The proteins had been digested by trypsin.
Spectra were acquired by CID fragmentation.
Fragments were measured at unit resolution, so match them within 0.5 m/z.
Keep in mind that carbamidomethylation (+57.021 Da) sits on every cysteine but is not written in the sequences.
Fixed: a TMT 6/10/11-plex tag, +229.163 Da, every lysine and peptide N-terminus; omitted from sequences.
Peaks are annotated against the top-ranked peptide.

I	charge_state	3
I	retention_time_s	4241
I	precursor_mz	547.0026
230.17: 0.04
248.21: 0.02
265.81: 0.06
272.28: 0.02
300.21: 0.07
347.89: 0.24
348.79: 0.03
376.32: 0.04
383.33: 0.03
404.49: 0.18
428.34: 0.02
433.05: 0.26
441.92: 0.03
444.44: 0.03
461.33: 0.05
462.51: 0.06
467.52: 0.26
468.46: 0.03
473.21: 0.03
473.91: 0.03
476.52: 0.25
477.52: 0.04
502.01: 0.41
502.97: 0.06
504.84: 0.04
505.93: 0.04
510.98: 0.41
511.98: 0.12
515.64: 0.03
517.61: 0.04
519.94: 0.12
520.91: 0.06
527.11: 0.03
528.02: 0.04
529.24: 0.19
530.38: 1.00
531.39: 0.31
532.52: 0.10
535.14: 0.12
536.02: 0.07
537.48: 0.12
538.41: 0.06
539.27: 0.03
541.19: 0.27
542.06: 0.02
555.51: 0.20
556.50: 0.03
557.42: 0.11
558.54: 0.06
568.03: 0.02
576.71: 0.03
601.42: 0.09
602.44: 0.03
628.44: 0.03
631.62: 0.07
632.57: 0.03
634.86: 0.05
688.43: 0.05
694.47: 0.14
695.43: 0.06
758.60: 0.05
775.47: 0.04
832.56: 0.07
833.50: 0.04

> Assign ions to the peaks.
376.32: y1 +K
530.38: y3 +PG
601.42: y4 +A
688.43: y5 +S
775.47: y6 +S
832.56: y7 +G
557.42: b3 +TLL
694.47: b4 +H
347.89: b4^2+
404.49: b5^2+ +L
433.05: b6^2+ +G
476.52: b7^2+ +S
519.94: b8^2+ +S
555.51: b9^2+ +A
467.52: b7-H2O^2+
510.98: b8-H2O^2+
541.19: precursor-H2O^3+
531.39: y3 13C
558.54: b3 13C
602.44: y4 13C
695.43: b4 13C
833.50: y7 13C

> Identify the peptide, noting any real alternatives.
1. TLLHLGSSAPGK: firm